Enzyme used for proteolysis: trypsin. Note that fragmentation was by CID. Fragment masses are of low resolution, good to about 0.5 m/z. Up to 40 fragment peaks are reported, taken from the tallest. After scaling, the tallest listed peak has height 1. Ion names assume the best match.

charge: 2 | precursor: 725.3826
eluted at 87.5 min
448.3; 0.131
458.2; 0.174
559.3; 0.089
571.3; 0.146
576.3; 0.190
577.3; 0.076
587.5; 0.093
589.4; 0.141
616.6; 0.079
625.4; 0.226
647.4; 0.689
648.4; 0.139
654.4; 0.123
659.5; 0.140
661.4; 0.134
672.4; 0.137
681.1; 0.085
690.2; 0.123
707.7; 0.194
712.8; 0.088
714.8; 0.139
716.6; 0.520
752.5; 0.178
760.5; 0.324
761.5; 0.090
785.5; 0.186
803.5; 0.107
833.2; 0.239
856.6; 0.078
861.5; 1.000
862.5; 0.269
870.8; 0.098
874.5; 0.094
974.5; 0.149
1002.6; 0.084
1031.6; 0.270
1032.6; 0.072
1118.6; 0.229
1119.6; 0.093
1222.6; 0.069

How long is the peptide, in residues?
14 residues long.

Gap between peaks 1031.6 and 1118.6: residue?
A difference of 87.0 is observed; it matches serine (S), residue mass 87.0.

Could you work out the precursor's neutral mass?
It is 1448.751 Da, since (m/z − 1.00728) × 2 gives that value.

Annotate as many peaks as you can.
448.3	y4
576.3	y5 +Q
647.4	y6 +A
760.5	y7 +I
861.5	y8 +T
974.5	y9 +I
1031.6	y10 +G
1118.6	y11 +S
625.4	y12 2+ +M
589.4	b6
690.2	b7 +T
803.5	b8 +I
874.5	b9 +A
1002.6	b10 +Q
559.3	y5-NH3
616.6	y12-H2O 2+
458.2	b5-H2O
571.3	b6-H2O
672.4	b7-H2O
785.5	b8-H2O
856.6	b9-H2O
716.6	parent-H2O 2+
577.3	y5 isotope
648.4	y6 isotope
761.5	y7 isotope
862.5	y8 isotope
1032.6	y10 isotope
1119.6	y11 isotope

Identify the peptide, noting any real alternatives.
  LSMSGITIAQDSVK (confidence 0.99)

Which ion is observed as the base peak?
It is y8 at m/z 861.5: the last 8 residues (TIAQDSVK), charge 1+.